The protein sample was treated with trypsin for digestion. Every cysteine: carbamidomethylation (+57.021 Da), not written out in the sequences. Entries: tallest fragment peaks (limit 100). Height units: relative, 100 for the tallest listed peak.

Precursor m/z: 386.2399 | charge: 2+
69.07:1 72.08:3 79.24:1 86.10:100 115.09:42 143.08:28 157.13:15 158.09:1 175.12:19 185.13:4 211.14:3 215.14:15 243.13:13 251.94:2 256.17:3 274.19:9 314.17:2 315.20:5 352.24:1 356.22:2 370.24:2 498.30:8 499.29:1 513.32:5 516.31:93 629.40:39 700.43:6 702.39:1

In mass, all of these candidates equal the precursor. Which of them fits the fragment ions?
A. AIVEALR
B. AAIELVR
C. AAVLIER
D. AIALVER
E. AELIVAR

B, which is AAIELVR. b and y ions with a match: 3 for A, 8 for B, 5 for C, 5 for D and 3 for E.

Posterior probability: 0.99
Fragment matches: 86.10 is Imm-L/I, 516.31 is y4, 115.09 is a2, 629.40 is y5, 143.08 is b2, 175.12 is y1, 157.13 is internal AI-28, 215.14 is internal IE-28, 243.13 is internal IE, 274.19 is y2, 498.30 is y4-18, 700.43 is y6, 315.20 is y5^2, 185.13 is internal AI, 256.17 is b3, 72.08 is Imm-V, 356.22 is internal IEL, 370.24 is y3-17, 499.29 is y4-17, 158.09 is y1-17